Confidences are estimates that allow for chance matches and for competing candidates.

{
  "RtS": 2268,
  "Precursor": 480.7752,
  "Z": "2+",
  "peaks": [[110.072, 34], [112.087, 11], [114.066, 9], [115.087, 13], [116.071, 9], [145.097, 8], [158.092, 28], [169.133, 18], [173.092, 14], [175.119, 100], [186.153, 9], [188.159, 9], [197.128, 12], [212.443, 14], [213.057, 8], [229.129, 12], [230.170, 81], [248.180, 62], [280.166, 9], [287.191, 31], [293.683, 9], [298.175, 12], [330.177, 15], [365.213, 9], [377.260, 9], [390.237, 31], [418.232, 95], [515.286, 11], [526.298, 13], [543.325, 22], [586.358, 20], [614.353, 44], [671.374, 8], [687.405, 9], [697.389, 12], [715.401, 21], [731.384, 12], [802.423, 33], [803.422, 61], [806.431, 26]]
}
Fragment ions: 175.12 (y1), 543.33 (y5), 287.19 (b1), 418.23 (b2), 515.29 (b3), 614.35 (b4), 715.40 (b5), 158.09 (y1-NH3), 229.13 (y2-NH3), 330.18 (y3-NH3), 526.30 (y5-NH3), 697.39 (b5-H2O), 390.24 (a2), 586.36 (a4), 687.41 (a5), 145.10 (TA-CO internal), 169.13 (PV-CO internal), 173.09 (TA internal), 197.13 (PV internal), 280.17 (PVT-H2O internal), 298.18 (PVT internal), 112.09 (Imm-R-NH3), 230.17 (tag ion)
Proposed peptide: (+229.16)-GMPVTAR
Confidence: almost certain, 99%
Molecular formula: C38[13C]4H74N11[15N]O11S
Theoretical neutral mass: 959.5425 Da
Matched intensity: 65%
Bonds covered: 6 of 6
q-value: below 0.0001
Order not shown by the fragments: none

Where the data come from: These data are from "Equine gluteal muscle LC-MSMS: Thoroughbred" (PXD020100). The sample was prepared from Equus caballus. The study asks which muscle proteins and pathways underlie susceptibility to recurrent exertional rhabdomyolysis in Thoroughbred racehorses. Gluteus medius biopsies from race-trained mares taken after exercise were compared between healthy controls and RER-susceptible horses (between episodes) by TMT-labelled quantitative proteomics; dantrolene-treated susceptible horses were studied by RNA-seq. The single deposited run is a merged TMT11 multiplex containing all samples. Sample details: strain: Thoroughbred; material: gluteus medius muscle; mixed groups: 5 RER-susceptible and 5 control horses in one TMT11 multiplex. Protein digestion was performed with trypsin. The mass spectrometer was Q Exactive HF.